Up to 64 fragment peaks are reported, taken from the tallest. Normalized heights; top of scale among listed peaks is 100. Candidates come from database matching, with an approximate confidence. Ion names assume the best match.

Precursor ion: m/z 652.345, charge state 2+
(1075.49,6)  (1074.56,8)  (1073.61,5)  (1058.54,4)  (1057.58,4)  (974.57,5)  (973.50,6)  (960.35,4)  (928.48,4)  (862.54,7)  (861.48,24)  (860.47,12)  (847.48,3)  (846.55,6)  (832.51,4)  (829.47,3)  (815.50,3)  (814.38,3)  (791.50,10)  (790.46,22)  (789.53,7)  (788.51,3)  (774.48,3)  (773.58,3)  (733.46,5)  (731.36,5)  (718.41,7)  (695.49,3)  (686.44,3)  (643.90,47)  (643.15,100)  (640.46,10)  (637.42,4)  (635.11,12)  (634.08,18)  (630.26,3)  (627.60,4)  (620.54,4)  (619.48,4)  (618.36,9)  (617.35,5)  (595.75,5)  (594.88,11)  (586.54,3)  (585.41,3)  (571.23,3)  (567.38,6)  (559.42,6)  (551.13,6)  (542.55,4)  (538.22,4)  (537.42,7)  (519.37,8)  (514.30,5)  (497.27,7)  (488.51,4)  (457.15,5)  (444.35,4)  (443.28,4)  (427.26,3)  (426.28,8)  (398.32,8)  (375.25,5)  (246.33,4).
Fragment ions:
246.33	y2
426.28	b4-NH3
427.26	b4-NH3 isotope
443.28	b4
497.27	b5-NH3
514.30	b5
519.37	y5
571.23	b6
618.36	y6
619.48	y6 isotope
643.15	precursor-H2O++
686.44	b7
733.46	y7
790.46	y8
791.50	y8 isotope
861.48	y9
862.54	y9 isotope
1057.58	y11-NH3
1058.54	b11
1074.56	y11
1075.49	y11 isotope
Match: QTNVAGN[Deamidated]VSSVVK
Confidence in the match: almost certain, 98%
Bonds covered: 7 of 12
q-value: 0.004
Order not fixed by the main ion series: Q1-T2, N3-V4, S9-V11, V12-K13

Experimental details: Species listed for the study: Bathymodiolus thermophilus and Bathymodiolus azoricus. Conditions of this sample: material: gill tissue. The proteins had been digested by trypsin. Expect fragment mass errors of up to 0.5 m/z.